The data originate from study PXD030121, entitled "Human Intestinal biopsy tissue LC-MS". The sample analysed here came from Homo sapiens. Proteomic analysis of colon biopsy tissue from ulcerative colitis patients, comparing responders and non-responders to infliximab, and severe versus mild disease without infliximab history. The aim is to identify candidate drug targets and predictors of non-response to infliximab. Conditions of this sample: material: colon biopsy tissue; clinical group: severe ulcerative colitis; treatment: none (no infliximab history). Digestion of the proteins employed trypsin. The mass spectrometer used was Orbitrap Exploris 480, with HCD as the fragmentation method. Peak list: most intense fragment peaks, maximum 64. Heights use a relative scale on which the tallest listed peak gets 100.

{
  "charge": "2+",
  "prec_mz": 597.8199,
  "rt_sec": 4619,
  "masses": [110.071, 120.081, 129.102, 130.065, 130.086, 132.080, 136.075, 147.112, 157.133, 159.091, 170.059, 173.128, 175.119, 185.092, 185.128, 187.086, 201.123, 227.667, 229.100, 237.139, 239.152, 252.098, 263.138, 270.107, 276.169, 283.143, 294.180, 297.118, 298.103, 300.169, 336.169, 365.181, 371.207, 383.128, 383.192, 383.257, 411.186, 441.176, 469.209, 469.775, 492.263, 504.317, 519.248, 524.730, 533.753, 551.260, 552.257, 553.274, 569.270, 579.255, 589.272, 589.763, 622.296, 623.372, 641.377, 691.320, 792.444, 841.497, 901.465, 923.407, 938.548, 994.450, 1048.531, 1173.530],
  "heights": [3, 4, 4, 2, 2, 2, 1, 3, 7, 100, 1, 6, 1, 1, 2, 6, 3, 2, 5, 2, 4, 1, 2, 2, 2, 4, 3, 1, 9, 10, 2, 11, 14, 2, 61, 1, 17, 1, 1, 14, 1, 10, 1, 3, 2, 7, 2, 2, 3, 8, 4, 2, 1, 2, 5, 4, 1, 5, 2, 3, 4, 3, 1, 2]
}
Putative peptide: C[+39.9949]LPSIHPIFK
Confidence: moderate, 75%
Next best: -
Neutral mass: 1193.625 Da
Peaks accounted for: 110.07 (imm. H); 120.08 (imm. F); 129.10 (y1-H2O); 130.09 (y1-NH3); 147.11 (y1); 229.10 (a2); 276.17 (y2-H2O); 294.18 (y2); 441.18 (b4); 469.78 (y8++); 504.32 (y4); 641.38 (y5); 691.32 (b6); 841.50 (y7); 901.47 (b8); 938.55 (y8); 1048.53 (b9)